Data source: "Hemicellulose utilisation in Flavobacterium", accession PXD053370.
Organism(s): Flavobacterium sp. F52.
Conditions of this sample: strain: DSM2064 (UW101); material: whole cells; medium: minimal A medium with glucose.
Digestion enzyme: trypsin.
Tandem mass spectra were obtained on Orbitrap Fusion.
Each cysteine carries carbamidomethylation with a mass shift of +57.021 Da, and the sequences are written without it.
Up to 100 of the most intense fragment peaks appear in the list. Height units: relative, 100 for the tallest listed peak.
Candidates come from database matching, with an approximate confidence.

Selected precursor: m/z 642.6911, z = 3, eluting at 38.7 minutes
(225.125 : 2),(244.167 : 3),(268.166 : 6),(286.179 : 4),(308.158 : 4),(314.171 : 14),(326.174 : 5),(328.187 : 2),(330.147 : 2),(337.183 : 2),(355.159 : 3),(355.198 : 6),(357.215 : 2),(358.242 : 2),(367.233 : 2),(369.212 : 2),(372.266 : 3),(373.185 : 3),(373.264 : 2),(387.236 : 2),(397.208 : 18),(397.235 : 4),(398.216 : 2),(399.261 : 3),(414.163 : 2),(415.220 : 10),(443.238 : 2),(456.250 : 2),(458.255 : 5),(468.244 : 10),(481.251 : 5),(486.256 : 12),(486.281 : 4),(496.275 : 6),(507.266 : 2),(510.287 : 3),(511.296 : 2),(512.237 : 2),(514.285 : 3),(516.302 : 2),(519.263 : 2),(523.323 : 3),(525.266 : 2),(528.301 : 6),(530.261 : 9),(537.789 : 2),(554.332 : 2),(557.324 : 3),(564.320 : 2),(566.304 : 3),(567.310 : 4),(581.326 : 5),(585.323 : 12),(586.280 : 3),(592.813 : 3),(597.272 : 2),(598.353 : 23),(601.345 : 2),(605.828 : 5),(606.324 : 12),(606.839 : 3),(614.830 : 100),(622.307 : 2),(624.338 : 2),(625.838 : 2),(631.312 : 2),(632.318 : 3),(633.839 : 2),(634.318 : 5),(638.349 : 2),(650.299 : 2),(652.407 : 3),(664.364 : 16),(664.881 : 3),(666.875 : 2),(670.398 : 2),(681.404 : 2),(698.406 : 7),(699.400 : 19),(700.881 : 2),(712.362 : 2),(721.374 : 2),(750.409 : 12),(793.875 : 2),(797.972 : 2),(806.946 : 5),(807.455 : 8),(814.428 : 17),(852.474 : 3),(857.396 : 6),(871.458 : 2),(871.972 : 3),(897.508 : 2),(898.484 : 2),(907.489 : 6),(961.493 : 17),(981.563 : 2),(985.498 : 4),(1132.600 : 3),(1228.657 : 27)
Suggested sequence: IAELTAVPGIFDTPEKPK, probability 99%
Modifications: none; Monoisotopic mass: 1925.0510 Da; Precursor error: +0.3 ppm; Backbone bonds with an ion: 14 of 17; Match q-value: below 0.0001; Order not fixed by the main ion series: I1-A2, P14-E15, P17-K18
Peaks accounted for: y2 = 244.167; AVP internal = 268.166; a3 = 286.179; b3 = 314.171; PEK-H2O internal = 337.183; PEK internal = 355.198; VPGI internal = 367.233; TAVP internal = 369.212; y3 = 372.266; AELT internal = 415.220; y8 2+ = 481.251; b5-H2O = 510.287; b5 = 528.301; PGIFD internal = 530.261; y9 2+ = 537.789; y10 2+ = 566.304; b6-H2O = 581.326; y5 = 598.353; y11-H2O 2+ = 605.828; y11-NH3 2+ = 606.324; y11 2+ = 614.830; y12 2+ = 664.364; b7 = 698.406; y6 = 699.400; y14 2+ = 750.409; y15 2+ = 806.946; y7 = 814.428; b9 = 852.474; y16 2+ = 871.458; y17-NH3 2+ = 898.484; y8 = 961.493; y11 = 1228.657